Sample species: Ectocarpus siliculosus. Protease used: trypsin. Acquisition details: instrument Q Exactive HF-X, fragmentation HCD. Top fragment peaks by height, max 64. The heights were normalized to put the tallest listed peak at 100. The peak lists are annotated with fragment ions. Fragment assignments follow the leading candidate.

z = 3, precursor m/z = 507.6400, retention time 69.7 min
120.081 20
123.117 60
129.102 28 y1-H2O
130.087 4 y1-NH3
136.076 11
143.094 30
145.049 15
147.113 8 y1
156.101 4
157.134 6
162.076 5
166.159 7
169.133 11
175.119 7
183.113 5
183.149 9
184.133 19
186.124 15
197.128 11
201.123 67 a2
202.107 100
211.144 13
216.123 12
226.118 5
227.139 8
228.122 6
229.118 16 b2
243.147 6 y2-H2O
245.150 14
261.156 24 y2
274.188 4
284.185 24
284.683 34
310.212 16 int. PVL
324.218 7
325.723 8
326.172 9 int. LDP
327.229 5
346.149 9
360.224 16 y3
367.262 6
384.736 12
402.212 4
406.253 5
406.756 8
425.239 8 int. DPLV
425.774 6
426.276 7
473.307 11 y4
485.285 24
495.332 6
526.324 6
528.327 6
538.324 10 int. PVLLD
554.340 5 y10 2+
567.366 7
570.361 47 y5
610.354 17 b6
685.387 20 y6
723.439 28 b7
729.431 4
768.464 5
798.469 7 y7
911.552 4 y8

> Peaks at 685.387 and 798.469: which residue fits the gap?
Delta = 113.082; match: leucine or isoleucine (L/I) (residue mass 113.084).

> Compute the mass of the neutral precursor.
1519.898 Da, i.e. (m/z − 1.00728) × 3.

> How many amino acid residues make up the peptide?
A total of 14 residues.

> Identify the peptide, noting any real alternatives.
DLGKPVLLDPLVNK (very high, 99%)